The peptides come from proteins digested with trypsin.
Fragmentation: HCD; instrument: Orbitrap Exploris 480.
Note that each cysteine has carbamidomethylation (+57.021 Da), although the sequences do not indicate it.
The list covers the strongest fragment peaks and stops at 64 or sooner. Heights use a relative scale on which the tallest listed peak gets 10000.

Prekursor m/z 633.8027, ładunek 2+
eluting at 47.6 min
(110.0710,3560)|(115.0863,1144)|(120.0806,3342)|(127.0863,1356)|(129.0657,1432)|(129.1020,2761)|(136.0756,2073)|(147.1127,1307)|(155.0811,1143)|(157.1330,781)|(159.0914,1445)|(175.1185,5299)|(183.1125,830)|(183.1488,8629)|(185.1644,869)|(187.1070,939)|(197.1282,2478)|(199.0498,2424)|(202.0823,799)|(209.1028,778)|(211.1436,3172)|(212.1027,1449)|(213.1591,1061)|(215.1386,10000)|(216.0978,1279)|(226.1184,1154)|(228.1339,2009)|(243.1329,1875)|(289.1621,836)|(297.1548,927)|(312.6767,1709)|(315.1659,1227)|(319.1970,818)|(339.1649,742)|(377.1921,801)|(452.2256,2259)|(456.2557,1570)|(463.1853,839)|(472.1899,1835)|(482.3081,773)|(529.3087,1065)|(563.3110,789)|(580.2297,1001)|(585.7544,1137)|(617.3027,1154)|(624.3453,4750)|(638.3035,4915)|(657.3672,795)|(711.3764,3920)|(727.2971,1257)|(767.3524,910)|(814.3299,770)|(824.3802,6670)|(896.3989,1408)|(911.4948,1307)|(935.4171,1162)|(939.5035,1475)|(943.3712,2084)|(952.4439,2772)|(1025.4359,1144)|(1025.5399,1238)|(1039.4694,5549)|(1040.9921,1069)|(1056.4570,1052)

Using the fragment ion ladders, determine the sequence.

Precursor m/z = 633.8027, charge = 2+, neutral mass = 1265.591 Da.

Beginning at water plus a proton (19.018), read the y ions from the C-terminus:
y1 175.1185: +156.1007 = R
y2 289.1621: +114.0436 = N
y3 452.2256: +163.0635 = Y
y4 638.3035: +186.0779 = W
y5 824.3802: +186.0767 = W
y6 952.4439: +128.0637 = Q
y7 1039.4694: +87.0255 = S
The gap from the last y ion to the whole peptide (MH+) is 227.13, which corresponds to possibly A + R, or L/I + N, or Q + V

Here is the b series, read from the N-terminus and starting from a proton (1.007):
b? 129.0657: +128.0584 = possibly Q, or A + G
b? 228.1339: +99.0682 = V
b? 315.1659: +87.0320 = S

Reading, N- to C-terminus: [gap 128.0584]VSQWWYNR (unresolved stretches are given as masses).

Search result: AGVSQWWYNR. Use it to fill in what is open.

- AG: calculated 128.059, observed 128.0584
The peptide's calculated mass is 1265.594 Da.

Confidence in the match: confident, 99%
Annotation: y1 (175.1185); y2 (289.1621); y3 (452.2256); y4 (638.3035); y5 (824.3802); y6 (952.4439); y7 (1039.4694); b2 (129.0657); b3 (228.1339); b4 (315.1659); y6-NH3 (935.4171); b4-H2O (297.1548); immonium Y (136.0756); immonium W (159.0914)